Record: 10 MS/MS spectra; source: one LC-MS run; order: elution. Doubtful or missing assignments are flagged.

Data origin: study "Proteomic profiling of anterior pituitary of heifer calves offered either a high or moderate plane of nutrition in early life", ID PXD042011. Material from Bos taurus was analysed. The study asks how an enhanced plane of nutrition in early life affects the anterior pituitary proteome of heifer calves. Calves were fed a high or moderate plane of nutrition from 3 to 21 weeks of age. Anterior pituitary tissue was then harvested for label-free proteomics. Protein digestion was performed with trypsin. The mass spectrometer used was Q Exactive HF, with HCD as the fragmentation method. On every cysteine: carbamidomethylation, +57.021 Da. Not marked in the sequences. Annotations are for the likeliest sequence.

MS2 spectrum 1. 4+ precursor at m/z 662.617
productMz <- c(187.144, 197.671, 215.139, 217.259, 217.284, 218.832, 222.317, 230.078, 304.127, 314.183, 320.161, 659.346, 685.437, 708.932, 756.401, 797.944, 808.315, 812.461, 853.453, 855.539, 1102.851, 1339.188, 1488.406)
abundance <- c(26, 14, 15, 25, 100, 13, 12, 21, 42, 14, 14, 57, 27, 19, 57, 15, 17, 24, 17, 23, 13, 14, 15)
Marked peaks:
y6	659.346
y7 +P	756.401
y8 +P	853.453
b7	812.461
Leading candidate: KISLQNQPIGVHREPPPPPSSVNR
Match probability: 60%

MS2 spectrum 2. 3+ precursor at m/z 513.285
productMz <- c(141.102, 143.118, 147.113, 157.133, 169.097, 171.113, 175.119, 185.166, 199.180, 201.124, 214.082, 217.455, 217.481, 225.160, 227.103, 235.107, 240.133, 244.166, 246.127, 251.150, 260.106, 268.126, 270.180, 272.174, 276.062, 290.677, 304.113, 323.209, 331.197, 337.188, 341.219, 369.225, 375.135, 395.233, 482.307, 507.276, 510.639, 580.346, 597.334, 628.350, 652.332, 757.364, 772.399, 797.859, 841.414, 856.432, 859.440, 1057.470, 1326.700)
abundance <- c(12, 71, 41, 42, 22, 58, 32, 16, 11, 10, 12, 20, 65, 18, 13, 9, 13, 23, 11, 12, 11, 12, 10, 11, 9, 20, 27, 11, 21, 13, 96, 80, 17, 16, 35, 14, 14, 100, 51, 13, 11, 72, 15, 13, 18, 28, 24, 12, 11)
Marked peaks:
y1 +K	147.113
y2 +P	244.166
y3 +P	341.219
y3²⁺	171.113
y6 +PAA	580.346
y6²⁺	290.677
b6	628.350
b8 +SG	772.399
b9 +S	859.440
y3-H2O	323.209
y4-NH3	395.233
internal-PAA	240.133
internal-PAAP	337.188
Leading candidate: KPMSLASGSVPAAPPK
Match probability: 90%
Mods: none; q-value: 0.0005; Protein: Microtubule-associated protein 4 (MAP4, P36225); Organism: Bos taurus

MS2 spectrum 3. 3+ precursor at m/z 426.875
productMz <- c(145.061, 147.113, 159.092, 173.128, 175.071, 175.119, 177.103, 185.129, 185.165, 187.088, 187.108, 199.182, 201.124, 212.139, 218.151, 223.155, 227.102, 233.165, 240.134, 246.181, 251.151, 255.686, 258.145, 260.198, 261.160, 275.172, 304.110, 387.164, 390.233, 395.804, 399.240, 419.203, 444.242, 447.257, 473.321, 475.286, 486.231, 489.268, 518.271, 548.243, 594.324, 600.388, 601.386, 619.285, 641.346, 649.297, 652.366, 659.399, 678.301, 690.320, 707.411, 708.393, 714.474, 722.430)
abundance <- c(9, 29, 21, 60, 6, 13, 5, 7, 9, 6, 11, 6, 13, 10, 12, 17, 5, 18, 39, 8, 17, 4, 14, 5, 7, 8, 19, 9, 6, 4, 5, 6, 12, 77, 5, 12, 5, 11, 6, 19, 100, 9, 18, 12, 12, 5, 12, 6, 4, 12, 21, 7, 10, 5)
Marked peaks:
y1 +K	147.113
y2 +A	218.151
y4 +PE	444.242
b3 +RDD	387.164
b4 +V	486.231
b5 +Y	649.297
y2-NH3	201.124
imm W	159.092
Leading candidate: RDDVYWPEAK
Match probability: 90%
Mods: none; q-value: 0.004

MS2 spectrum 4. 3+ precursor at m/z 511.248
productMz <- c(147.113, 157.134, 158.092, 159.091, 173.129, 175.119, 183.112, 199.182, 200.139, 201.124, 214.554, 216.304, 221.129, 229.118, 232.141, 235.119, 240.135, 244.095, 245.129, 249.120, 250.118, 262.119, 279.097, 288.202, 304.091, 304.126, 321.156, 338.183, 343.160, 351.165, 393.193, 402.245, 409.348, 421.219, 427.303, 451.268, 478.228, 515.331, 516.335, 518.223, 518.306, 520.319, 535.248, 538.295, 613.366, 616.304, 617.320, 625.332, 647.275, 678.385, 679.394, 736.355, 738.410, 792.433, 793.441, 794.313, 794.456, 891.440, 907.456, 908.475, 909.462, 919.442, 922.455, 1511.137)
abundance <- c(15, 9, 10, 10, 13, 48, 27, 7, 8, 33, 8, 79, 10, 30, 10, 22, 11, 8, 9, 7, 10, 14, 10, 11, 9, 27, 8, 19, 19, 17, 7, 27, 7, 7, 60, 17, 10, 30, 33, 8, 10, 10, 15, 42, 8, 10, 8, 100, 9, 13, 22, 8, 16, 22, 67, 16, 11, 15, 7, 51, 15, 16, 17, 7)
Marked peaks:
y1 +R	175.119
y2 +Y	338.183
y3 +L	451.268
y4 +S	538.295
y5 +S	625.332
y6 +I	738.410
b6	794.313
y1-NH3	158.092
y2-NH3	321.156
b2-H2O	240.135
b4-H2O	518.223
b5-H2O	647.275
Leading candidate: EKYDEEISSLYR
Match probability: 99%
Mods: none; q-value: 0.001; Protein: Kinesin-like protein (KIF5C, F6RAG5); Organism: Bos taurus
Likely also present: LDNYINLR (2+, m/z 510.78): b2 229.118, y2 288.202, b3 343.160, y3 402.245, y4 515.331, y6 792.433

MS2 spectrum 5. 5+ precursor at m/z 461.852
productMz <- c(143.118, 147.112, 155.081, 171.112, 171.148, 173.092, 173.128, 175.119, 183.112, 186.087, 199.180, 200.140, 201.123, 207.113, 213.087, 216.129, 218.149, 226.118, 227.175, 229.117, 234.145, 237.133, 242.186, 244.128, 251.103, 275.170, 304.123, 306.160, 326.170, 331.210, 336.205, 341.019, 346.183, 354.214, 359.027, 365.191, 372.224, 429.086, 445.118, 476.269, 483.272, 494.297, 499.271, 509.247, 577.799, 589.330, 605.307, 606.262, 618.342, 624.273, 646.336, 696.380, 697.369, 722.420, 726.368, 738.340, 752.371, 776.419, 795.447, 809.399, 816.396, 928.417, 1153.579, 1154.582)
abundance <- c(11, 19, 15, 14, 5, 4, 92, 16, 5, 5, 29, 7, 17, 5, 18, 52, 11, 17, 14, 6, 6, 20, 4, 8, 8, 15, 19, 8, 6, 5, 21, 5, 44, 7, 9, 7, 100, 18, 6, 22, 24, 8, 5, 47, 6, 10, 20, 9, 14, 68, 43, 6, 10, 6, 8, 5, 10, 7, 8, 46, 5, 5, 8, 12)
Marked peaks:
y1 +R	175.119
y3 +GV	331.210
y6 +EVH	696.380
y7 +V	795.447
y13²⁺	726.368
b2 +TV	201.123
b2-H2O	183.112
a2	173.128
Leading candidate: TVSLPDLKPGTTYHVEVHGVR
Match probability: 90%
Mods: none; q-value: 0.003; Protein: Tenascin XB (TNXB, A0AAA9RSG2); Organism: Bos taurus

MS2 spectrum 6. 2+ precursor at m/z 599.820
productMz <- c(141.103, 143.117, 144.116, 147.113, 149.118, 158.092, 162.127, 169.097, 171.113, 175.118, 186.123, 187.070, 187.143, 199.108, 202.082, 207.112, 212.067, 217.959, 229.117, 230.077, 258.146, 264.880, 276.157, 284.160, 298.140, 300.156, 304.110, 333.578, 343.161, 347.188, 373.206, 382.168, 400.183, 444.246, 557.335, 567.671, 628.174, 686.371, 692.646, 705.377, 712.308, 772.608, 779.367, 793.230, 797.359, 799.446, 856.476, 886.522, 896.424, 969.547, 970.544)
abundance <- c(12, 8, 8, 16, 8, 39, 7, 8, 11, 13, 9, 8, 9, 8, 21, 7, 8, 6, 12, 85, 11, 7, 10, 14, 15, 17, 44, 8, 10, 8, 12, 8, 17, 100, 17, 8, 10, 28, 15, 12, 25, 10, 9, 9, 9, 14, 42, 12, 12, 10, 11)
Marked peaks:
y1 +K	147.113
y8	856.476
b2 +ND	230.077
b3 +L	343.161
y5-H2O	557.335
b2-H2O	212.067
a2	202.082
Leading candidate: NDLPSPSILDK
Match probability: 90%
Mods: none; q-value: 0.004; Protein: Unconventional myosin-Ia (MYO1A, P10568); Organism: Bos taurus

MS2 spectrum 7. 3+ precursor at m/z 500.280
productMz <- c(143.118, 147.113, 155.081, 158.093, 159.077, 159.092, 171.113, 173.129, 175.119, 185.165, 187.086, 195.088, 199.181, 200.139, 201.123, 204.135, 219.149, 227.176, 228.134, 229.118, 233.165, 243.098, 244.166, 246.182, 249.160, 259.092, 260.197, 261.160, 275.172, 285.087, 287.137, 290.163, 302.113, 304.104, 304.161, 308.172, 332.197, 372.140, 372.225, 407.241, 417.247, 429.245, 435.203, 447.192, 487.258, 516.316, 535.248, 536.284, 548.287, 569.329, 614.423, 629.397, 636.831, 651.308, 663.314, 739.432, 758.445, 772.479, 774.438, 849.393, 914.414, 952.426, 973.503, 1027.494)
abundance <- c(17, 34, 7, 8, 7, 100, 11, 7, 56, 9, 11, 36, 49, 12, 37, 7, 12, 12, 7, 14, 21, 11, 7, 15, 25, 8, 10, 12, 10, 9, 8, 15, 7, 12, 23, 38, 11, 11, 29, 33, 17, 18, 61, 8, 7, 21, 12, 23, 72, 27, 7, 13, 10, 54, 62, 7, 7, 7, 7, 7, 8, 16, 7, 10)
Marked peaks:
y1 +K	147.113
y2 +V	246.182
y8	973.503
y8²⁺	487.258
y11²⁺ +GLE	636.831
b2 +IL	227.176
a2	199.181
Leading candidate: ILGLESHQDFLVK
Match probability: 90%
Mods: none; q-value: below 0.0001; Protein: Armadillo repeat-containing X-linked protein 3 (ARMCX3, E1BE36); Organism: Bos taurus

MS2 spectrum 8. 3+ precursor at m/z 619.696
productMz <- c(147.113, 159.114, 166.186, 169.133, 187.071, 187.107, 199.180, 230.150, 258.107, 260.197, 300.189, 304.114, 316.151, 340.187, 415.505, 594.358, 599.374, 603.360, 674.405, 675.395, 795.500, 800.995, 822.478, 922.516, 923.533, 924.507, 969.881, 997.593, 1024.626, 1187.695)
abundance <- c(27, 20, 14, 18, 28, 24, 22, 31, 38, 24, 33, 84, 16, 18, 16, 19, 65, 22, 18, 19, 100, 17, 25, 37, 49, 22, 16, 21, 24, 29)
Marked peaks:
y1 +K	147.113
y2 +L	260.197
y5 +PEL	599.374
y5²⁺	300.189
y7 +PV	795.500
y9 +TK	1024.626
y10 +Y	1187.695
y10²⁺	594.358
b3 +AGE	258.107
internal-ESV	316.151
internal-PEL	340.187
Leading candidate: AGESVLLYTKPVPELLK
Match probability: 90%
Mods: none; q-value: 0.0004

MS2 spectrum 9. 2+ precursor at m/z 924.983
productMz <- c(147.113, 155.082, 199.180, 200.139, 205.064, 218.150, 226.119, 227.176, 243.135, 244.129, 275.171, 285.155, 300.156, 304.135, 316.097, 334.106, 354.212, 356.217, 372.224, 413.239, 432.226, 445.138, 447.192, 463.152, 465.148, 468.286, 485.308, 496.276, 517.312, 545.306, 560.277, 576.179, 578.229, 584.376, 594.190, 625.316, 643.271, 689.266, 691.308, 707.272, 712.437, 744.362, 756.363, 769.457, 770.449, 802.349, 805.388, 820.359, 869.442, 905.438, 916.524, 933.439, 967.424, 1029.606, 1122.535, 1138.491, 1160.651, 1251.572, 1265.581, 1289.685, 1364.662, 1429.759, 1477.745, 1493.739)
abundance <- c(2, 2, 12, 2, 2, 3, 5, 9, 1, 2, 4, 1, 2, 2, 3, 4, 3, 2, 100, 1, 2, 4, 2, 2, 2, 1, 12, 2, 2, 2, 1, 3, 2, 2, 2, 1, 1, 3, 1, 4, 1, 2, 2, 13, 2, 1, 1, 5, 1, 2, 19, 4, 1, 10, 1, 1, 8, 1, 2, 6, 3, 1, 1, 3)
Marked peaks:
y1 +K	147.113
y2 +A	218.150
y3 +G	275.171
y4 +P	372.224
y5 +I	485.308
y6 +V	584.376
y7 +Q	712.437
y8 +G	769.457
y9 +F	916.524
y10 +I	1029.606
y11 +M	1160.651
y12 +E	1289.685
y14 +GM(+15.99)	1493.739
b2 +LL	227.176
b3 +E	356.217
b4 +G	413.239
b5 +M(+15.99)	560.277
b7 +EM	820.359
b8 +I	933.439
b11 +FGQ	1265.581
b12 +V	1364.662
b13 +I	1477.745
y2-H2O	200.139
y4-H2O	354.212
y5-NH3	468.286
y14-CH4SO	1429.759
b5-CH4SO	496.276
b6-CH4SO	625.316
b7-CH4SO	756.363
b7-H2O	802.349
b8-CH4SO	869.442
a2	199.180
internal-PG	155.082
internal-GM(+15.99)	205.064
internal-PGA	226.119
internal-LE	243.135
internal-GQV	285.155
internal-LEG	300.156
internal-EGM(+15.99)-H2O	316.097
internal-EGM(+15.99)	334.106
internal-FGQV	432.226
internal-LEGM(+15.99)	447.192
internal-EGM(+15.99)E	463.152
internal-GM(+15.99)EM	465.148
Leading candidate: LLEGM(+15.99)EMIFGQVIPGAK
Match probability: 99%
Mods: oxidation on M5; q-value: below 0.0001

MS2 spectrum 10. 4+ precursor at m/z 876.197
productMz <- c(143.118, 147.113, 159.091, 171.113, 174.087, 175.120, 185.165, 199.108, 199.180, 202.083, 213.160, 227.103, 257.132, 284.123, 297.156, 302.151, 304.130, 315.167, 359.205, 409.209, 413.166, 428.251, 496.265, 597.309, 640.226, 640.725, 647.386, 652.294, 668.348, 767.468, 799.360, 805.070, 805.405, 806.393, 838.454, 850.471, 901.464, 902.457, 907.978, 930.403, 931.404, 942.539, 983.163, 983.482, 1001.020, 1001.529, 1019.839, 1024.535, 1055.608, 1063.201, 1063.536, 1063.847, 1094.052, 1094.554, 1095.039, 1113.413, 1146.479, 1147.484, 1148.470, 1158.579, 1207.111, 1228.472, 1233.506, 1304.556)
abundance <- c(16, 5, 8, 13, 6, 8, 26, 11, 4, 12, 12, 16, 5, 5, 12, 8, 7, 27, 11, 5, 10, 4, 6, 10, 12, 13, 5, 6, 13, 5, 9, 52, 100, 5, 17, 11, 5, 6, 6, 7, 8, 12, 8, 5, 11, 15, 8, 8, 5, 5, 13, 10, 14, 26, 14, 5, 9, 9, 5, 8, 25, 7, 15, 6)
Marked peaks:
y1 +R	175.120
y3 +PS	359.205
y4 +H	496.265
y5 +T	597.309
y6 +A	668.348
y8 +GL	838.454
y9 +W	1024.535
y29³⁺	1063.201
b2 +NS	202.083
b3 +I	315.167
b4 +L	428.251
b11	1094.554
b3-H2O	297.156
a2	174.087
imm W	159.091
y29³⁺+i	1063.536
Leading candidate: NSILQGSVHTGFSLLVQGHMEELWGLATHPSR
Match probability: 90%
Mods: none; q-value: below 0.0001; Protein: EMAP like 2 (EML2, A0A3Q1LJU5); Organism: Bos taurus